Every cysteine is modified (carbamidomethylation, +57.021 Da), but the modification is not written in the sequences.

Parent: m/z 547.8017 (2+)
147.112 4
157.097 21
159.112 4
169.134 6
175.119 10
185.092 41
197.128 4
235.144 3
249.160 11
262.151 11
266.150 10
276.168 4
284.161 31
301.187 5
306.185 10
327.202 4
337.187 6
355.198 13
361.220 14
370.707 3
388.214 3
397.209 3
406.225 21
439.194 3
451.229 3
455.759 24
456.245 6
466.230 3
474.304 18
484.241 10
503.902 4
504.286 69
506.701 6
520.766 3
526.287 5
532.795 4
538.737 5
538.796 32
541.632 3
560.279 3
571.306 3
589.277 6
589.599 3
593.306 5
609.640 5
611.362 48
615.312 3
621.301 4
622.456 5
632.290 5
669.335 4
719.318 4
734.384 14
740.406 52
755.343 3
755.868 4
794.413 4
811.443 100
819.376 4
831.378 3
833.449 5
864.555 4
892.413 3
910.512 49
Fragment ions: y7 811.443, y9++ 504.286, y6 740.406, y8 910.512, y5 611.362, b2 185.092, precursor-H2O++ 538.796, b3 284.161, y8++ 455.759, a2 157.097, y7++ 406.225, y4 474.304, y3 361.220, b7 734.384, b4 355.198, y2 262.151, b3-H2O 266.150, y1 175.119, y5++ 306.185, b5 484.241, b4-H2O 337.187, int. PV-CO 169.134, a5 456.245, b8 833.449, a6 593.306, y7-NH3 794.413, int. PV 197.128, b6 621.301, a4 327.202, b5-H2O 466.230, y6++ 370.707, int. PVAE 397.209, int. AEHI 451.229
Top candidate: SPVAEHIVSR
Confidence: confident
PTMs: none
Molecular formula: C47H79N15O15
Calculated mass: 1093.5880 Da
Explained intensity: 83%
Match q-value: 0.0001
Residues whose order the peaks leave open: none

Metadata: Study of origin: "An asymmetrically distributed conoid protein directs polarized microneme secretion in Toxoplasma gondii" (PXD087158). Sample from Toxoplasma gondii ME49. Biotinylated proteins enriched on streptavidin magnetic beads, separated by SDS-PAGE, in-gel reduced, alkylated and trypsin-digested; peptides analysed by LC-MS/MS on Orbitrap Astral and Orbitrap Eclipse. Sample conditions: extract: streptavidin enrichment of biotinylated proteins, in-gel tryptic digest. The protease used was trypsin.